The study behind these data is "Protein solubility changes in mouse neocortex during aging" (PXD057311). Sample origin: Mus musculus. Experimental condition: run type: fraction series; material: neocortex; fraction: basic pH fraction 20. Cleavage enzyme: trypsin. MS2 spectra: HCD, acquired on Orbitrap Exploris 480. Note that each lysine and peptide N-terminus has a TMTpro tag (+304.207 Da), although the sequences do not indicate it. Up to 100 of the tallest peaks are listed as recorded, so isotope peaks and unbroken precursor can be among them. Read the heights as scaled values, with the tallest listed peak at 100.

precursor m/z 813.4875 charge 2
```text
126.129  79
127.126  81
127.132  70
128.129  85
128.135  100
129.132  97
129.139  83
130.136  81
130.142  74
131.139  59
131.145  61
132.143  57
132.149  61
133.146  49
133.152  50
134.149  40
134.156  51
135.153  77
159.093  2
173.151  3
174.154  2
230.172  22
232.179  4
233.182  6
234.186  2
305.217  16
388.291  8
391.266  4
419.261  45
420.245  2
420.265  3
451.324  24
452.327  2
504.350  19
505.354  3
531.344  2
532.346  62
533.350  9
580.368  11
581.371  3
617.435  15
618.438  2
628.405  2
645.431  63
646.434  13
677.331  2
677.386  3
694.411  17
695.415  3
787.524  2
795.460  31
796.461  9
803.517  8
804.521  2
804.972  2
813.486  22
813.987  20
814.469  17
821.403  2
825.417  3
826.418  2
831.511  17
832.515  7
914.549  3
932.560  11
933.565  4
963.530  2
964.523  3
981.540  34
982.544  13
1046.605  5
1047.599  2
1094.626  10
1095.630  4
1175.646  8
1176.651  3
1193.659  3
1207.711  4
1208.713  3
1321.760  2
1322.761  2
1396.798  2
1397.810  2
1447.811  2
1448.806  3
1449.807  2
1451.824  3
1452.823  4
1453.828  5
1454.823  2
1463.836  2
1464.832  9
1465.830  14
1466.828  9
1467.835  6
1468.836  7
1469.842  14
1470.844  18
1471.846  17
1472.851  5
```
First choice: NLIWTNEK - 0.99
Chemical formula: C62[13C]14H122N14[15N]4O20; Theoretical neutral mass: 1624.9434 Da; Precursor error: +10.5 ppm; Intensity explained: 89%; Bonds covered: 7 of 7; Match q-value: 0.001; Protein match: Synaptotagmin-12 (Syt12, Q920N7); Location: 309-316; Taxon: Mus musculus; Measured neutral mass: 1624.960 Da; Order taken from the database: none
Identified fragments: 128.135 [tag reporter], 129.132 [tag reporter], 128.129 [tag reporter], 129.139 [tag reporter], 127.126 [tag reporter], 130.136 [tag reporter], 126.129 [tag reporter], 135.153 [tag reporter], 130.142 [tag reporter], 127.132 [tag reporter], 645.431 [b3], 532.346 [b2], 132.149 [tag reporter], 131.145 [tag reporter], 131.139 [tag reporter], 132.143 [tag reporter], 134.156 [tag reporter], 133.152 [tag reporter], 133.146 [tag reporter], 419.261 [b1], 134.149 [tag reporter], 981.540 [y5], 795.460 [y4], 451.324 [y1], 813.486 [p++], 813.987 [p++ iso1], 504.350 [a2], 694.411 [y3], 831.511 [b4], 305.217 [whole tag], 617.435 [a3], 982.544 [y5 iso1], 646.434 [b3 iso1], 580.368 [y2], 932.560 [b5], 1094.626 [y6], 796.461 [y4 iso1], 533.350 [b2 iso1], 803.517 [a4], 1175.646 [b7], 832.515 [b4 iso1], 1046.605 [b6], 1095.630 [y6 iso1], 1207.711 [y7], 391.266 [a1], 933.565 [b5 iso1], 1176.651 [b7 iso1], 505.354 [a2 iso1], 581.371 [y2 iso1], 695.415 [y3 iso1], 420.265 [b1 iso1], 677.386 [y3-NH3], 914.549 [b5-H2O], 1208.713 [y7 iso1], 452.327 [y1 iso1], 159.093 [immonium W], 1047.599 [b6 iso1], 804.972 [p-NH3++], 963.530 [y5-H2O], 618.438 [a3 iso1], 628.405 [b3-NH3], 804.521 [a4 iso1]